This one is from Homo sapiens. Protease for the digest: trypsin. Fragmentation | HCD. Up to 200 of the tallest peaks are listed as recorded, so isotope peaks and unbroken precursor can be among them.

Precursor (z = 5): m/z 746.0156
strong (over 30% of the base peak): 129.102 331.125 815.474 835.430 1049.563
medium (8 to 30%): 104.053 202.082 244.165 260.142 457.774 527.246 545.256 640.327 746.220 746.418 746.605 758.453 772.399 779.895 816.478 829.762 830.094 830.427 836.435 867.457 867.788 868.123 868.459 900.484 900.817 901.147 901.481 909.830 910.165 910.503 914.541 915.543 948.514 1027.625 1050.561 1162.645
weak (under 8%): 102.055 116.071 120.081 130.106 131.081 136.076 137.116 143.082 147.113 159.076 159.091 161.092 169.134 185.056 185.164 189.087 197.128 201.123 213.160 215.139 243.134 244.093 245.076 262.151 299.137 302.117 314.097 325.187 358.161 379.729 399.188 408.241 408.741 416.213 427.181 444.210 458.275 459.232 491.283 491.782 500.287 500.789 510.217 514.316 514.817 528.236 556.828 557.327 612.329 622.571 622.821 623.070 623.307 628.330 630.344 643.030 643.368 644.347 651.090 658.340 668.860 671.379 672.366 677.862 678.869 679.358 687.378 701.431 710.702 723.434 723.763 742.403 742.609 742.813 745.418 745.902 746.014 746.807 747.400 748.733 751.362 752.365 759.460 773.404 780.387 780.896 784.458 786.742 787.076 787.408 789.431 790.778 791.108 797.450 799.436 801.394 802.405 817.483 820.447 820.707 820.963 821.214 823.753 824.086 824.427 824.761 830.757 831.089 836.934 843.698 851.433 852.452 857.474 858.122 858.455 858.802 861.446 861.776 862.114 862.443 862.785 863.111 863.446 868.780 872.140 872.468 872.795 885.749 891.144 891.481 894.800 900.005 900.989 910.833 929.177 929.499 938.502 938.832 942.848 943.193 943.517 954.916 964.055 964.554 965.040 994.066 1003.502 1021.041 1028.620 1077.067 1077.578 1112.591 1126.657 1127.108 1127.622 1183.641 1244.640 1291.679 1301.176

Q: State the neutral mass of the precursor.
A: (m/z − 1.00728) × 5 = 3725.042 Da.

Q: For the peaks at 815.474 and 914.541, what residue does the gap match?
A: The residue mass of valine (V) is 99.068, which matches the gap of 99.067.

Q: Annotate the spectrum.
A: y1 +K 147.113; y2 +P 244.165; y6 701.431; y7 +G 758.453; y7 2+ 379.729; y8 +G 815.474; y8 2+ 408.241; y9 +V 914.541; y9 2+ 457.774; y10 +L 1027.625; y10 2+ 514.316; y17 2+ 900.005; y18 2+ +K 964.055; y18 3+ 643.030; y20 3+ +LK 723.434; y22 3+ +SD 790.778; y24 3+ +ED 872.140; y25 3+ +L 909.830; y26 3+ +V 942.848; b2 +ST 189.087; b6 644.347; b7 +Q 772.399; b9 2+ +KV 500.287; b10 2+ +L 556.828; b12 2+ +ED 678.869; b14 2+ +SD 779.895; b18 3+ 672.366; b19 3+ +D 710.702; b21 3+ +ID 786.742; b22 3+ +E 829.762; b23 3+ +I 867.457; y1-H2O 129.102; b3-H2O 302.117; b9-H2O 2+ 491.283; b23-H2O 2+ 1291.679; a2 161.092; parent-H2O 5+ 742.403; parent-NH3 5+ 742.609; parent 5+ 746.014; int(PVQ) 325.187; int(LED) 358.161; int(STRI) 458.275; immonium E 102.055; immonium M 104.053; y1-H2O M+1 130.106; y8 2+ M+1 408.741; b9-H2O 2+ M+1 491.782; b9 2+ M+1 500.789; y10 2+ M+1 514.817; b10 2+ M+1 557.327; y18 3+ M+1 643.368; y20 3+ M+1 723.763; parent-NH3 5+ M+1 742.813; parent 5+ M+1 746.220; parent 5+ M+2 746.418; y7 M+1 759.460; b7 M+1 773.404; b21 3+ M+1 787.076; b21 3+ M+2 787.408; y22 3+ M+1 791.108; y8 M+1 816.478; y8 M+2 817.483; b22 3+ M+1 830.094; b22 3+ M+2 830.427; b22 3+ M+3 830.757; b23 3+ M+1 867.788; b23 3+ M+2 868.123; b23 3+ M+3 868.459; y24 3+ M+1 872.468; y24 3+ M+2 872.795; y25 3+ M+1 910.165; y25 3+ M+2 910.503; y25 3+ M+3 910.833; y9 M+1 915.543; y18 2+ M+1 964.554; y10 M+1 1028.620

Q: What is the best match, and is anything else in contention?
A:
1. STMKPVQKVLEDSDLKKSDIDEIVLVGGSTRIPK 99%
Apparently also in the isolation window: SNEITIPVTFESR [z=2] - b2 202.082; y2 262.151; b3 331.125; b4 444.210; b5 545.256; b6 658.340; y7 835.430; y8 948.514; y9 1049.563; y10 1162.645